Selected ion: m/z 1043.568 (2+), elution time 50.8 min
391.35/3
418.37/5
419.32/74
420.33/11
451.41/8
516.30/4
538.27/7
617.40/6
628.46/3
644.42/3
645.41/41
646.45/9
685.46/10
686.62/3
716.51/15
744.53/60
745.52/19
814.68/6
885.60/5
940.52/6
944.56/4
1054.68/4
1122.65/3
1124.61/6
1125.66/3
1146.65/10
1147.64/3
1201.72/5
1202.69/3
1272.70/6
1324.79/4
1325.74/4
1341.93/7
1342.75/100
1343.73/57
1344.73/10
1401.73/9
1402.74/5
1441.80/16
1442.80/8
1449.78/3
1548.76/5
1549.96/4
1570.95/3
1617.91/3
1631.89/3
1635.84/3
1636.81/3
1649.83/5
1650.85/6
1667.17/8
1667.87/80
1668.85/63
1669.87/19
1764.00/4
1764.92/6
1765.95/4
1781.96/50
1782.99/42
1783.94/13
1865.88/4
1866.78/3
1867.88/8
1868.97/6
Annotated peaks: 451.41: y1 +K(itraq8), 538.27: y2 +S, 685.46: y3 +F, 814.68: y4 +E, 885.60: y5 +A, 1146.65: y7 +NF, 1342.75: y9 +PV, 1441.80: y10 +V, 1570.95: y11 +E, 1667.87: y12 +P, 419.32: b1 +(itraq8)-N, 516.30: b2 +P, 645.41: b3 +E, 744.53: b4 +V, 940.52: b6 +PV, 1054.68: b7 +N, 1201.72: b8 +F, 1272.70: b9 +A, 1401.73: b10 +E, 1548.76: b11 +F, 1635.84: b12 +S, 1324.79: y9-H2O, 1325.74: y9-NH3, 1649.83: y12-H2O, 1650.85: y12-NH3, 628.46: b3-NH3, 1617.91: b12-H2O, 391.35: a1, 617.40: a3, 716.51: a4, 420.33: b1 isotope, 646.45: b3 isotope, 686.62: y3 isotope, 745.52: b4 isotope, 1147.64: y7 isotope, 1202.69: b8 isotope, 1343.73: y9 isotope, 1402.74: b10 isotope, 1442.80: y10 isotope, 1549.96: b11 isotope, 1636.81: b12 isotope, 1668.85: y12 isotope
Candidate peptides: {"(itraq8)-NPEVPVNFAEFSK(itraq8)": 0.99}
Formula: C82[13C]14H148N22[15N]2O27
Theoretical neutral mass: 2085.1356 Da
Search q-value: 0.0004
Observed mass: 2085.121 Da

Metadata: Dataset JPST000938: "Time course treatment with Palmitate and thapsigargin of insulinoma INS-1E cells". organism=Rattus rattus. The sample: material: INS-1E insulinoma cells; strain: INS-1E. Digestion protease: trypsin. For these measurements the instrument was LTQ Orbitrap Velos and fragmentation was done by CID. The fragment scans are low resolution (about ±0.5 m/z).